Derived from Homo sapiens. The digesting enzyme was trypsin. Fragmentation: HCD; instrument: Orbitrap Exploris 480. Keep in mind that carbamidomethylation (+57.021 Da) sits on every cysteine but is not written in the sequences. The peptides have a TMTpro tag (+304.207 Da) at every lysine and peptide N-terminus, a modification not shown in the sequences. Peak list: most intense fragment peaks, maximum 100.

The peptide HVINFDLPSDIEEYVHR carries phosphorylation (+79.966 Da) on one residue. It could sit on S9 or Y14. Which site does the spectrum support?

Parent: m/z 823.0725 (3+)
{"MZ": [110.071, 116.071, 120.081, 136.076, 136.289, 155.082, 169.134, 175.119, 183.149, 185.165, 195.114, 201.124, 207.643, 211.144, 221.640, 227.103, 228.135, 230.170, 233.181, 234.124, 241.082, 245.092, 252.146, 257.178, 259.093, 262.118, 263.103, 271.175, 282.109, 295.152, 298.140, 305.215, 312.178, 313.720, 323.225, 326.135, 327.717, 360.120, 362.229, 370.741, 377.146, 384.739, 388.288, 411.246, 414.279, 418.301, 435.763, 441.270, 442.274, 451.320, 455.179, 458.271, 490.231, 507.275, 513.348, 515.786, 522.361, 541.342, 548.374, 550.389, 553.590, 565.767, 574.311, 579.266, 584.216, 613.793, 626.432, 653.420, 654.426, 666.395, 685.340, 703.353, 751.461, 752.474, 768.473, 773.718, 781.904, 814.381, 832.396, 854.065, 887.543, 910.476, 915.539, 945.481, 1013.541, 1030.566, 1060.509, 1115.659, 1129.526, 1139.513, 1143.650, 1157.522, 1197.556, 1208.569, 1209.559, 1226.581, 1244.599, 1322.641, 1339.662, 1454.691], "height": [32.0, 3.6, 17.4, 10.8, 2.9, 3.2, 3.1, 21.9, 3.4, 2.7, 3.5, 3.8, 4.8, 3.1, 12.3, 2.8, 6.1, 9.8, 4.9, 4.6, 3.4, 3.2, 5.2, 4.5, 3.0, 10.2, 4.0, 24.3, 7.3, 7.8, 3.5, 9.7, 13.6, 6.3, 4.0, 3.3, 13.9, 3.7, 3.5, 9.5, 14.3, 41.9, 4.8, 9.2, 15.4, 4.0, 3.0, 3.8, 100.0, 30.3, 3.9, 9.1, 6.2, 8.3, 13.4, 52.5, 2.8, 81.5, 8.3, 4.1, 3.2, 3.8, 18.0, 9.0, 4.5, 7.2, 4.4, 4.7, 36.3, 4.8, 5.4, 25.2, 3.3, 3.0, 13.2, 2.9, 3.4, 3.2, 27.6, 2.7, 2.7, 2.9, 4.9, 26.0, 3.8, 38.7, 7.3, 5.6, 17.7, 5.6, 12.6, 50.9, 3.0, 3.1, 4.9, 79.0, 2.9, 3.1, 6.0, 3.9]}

The location is S9: HVINFDLPS(ph)DIEEYVHR. Localization to S9 is in line with y5+ at 703.353, y6+ at 832.396 and y7+ at 945.481; localization to Y14 is not.

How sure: very high
Peak assignments:
110.071,immonium H
120.081,immonium F
136.076,immonium Y
175.119,y1+
183.149,LP-CO internal
211.144,LP internal
221.640,b1++
228.135,IN internal
234.124,NF-CO internal
241.082,EE-H2O internal
259.093,EE internal
262.118,NF internal
263.103,FD internal
271.175,b2++
295.152,y2-NH3+
305.215,whole tag
312.178,y2+
327.717,b3++
377.146,NFD internal
384.739,b4++
411.246,y3+
414.279,a1+
442.274,b1+
458.271,b5++
490.231,INFD internal
507.275,b6-NH3++
513.348,a2+
515.786,b6++
541.342,b2+
574.311,y4+
613.793,y10-H3PO4++
626.432,a3+
654.426,b3+
685.340,y5-H2O+
703.353,y5+
768.473,b4+
814.381,y6-H2O+
832.396,y6+
887.543,a5+
915.539,b5+
945.481,y7+
1013.541,b6-NH3+
1030.566,b6+
1060.509,y8+
1115.659,a7+
1129.526,y9-H3PO4+
1143.650,b7+
1226.581,y10-H3PO4+
1339.662,y11-H3PO4+
1454.691,y12-H3PO4+